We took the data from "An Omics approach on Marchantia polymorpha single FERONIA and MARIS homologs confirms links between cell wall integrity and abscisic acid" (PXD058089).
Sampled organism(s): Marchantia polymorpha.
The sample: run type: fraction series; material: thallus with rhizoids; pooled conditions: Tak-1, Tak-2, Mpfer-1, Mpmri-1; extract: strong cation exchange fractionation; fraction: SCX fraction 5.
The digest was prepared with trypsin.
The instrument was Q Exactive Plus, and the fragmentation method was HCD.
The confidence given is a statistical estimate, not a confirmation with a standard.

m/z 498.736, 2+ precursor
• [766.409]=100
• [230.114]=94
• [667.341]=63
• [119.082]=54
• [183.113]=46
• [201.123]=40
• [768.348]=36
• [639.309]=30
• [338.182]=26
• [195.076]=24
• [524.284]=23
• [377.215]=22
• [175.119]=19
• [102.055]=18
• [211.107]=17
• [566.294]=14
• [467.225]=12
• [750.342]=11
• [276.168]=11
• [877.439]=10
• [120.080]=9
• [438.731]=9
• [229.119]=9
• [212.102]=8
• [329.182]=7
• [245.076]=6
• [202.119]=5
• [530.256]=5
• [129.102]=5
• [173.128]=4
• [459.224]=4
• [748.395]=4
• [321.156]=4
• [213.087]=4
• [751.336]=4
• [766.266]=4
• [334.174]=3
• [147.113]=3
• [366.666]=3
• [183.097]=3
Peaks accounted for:
175.119 y1
276.168 y2
377.215 y3
524.284 y4
639.309 y5
768.348 y6
229.119 b2
750.342 y6-H2O
751.336 y6-NH3
211.107 b2-H2O
102.055 a1
201.123 a2
120.080 F immonium
Candidates:
- EVEDFTTR: very high
PTMs: none
Chemical formula: C42H65N11O17
Monoisotopic mass: 995.4560 Da
Matched intensity: 32%
Bonds covered: 6 of 7
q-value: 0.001
Looks chimeric with: TQVTVEYR, 2+, precursor 498.26. Ions: b2 230.114, b3 329.182, y2 338.182, y3 467.225, y4 566.294, y5 667.341, y6 766.409